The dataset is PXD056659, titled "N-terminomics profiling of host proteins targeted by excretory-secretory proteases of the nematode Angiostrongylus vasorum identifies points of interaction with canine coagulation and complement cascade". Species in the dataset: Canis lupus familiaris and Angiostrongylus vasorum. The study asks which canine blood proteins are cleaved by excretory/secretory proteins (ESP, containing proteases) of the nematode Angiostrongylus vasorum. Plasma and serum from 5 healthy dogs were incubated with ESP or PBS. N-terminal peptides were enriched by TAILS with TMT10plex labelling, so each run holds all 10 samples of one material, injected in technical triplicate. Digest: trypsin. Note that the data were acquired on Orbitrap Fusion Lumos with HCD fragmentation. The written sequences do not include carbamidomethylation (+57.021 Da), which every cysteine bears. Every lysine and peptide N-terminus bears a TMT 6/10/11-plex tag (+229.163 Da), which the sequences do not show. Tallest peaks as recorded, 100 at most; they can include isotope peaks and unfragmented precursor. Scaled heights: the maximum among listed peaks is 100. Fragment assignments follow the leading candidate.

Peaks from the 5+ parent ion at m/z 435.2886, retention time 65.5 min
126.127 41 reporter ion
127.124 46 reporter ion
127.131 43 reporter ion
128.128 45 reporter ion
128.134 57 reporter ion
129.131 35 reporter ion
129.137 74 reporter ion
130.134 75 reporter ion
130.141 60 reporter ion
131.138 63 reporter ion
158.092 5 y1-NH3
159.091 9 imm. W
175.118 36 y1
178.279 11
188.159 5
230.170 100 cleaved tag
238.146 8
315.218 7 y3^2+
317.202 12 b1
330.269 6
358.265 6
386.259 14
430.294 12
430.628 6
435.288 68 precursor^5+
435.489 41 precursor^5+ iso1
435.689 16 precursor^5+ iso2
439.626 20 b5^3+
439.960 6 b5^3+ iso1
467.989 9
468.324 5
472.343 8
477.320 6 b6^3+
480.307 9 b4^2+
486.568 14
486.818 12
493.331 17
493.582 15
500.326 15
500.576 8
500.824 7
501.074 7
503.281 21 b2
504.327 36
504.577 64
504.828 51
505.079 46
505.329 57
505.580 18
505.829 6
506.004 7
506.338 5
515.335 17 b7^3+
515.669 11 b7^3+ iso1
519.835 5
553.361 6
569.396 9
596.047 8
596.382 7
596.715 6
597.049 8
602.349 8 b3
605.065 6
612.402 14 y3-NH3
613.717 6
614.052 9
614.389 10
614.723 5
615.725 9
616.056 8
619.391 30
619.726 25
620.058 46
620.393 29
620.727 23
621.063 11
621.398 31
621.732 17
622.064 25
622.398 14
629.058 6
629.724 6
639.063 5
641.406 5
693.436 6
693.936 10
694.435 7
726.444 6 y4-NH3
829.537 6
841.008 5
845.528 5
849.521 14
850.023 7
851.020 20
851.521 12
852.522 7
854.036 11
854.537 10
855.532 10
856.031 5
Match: SWVKKLNPKR [0.99]
Modifications: only the fixed ones | Theoretical neutral mass: 2171.4078 Da | Precursor error: -0.5 ppm | Intensity explained: 49% | Bonds covered: 8 of 9 | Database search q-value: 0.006 | Neutral mass: 2171.407 Da